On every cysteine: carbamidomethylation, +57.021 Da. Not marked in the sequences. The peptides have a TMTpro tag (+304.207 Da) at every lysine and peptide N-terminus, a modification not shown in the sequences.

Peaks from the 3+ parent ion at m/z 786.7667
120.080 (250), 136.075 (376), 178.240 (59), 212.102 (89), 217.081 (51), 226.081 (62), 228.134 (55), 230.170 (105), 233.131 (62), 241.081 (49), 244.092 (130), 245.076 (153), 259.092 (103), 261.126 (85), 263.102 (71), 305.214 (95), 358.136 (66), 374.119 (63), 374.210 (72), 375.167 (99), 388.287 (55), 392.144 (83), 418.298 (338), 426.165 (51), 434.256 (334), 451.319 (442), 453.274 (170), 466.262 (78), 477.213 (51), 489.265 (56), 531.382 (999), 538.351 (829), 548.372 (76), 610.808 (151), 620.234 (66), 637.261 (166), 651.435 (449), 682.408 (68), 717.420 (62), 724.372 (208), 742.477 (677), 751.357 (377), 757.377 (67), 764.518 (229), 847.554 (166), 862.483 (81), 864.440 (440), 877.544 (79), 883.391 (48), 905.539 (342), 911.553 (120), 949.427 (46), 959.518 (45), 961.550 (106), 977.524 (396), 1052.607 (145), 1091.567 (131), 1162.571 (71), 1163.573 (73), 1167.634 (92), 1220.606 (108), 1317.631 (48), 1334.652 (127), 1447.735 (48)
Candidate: EW[Oxidation]DLLNENIM[Oxidation]LLSK (leaning)
Peak identities:
y1 451.319
y2 538.351
y3 651.435
y4 764.518
y5 911.553
b1 434.256
b3 751.357
b4 864.440
b5 977.524
b6 1091.567
b7 1220.606
b8 1334.652
b9 1447.735
y5-CH4SO 847.554
b5-H2O 959.518
b8-NH3 1317.631
int(NEN) 358.136
int(IM[Oxidation]L) 374.210
int(NIM[Oxidation]) 375.167
whole tag 305.214

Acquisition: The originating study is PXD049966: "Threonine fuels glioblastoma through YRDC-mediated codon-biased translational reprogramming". The sample originates from Homo sapiens. Proteins were proteolysed with trypsin. Peptides were fragmented with HCD and the spectra were recorded on Orbitrap Fusion Lumos.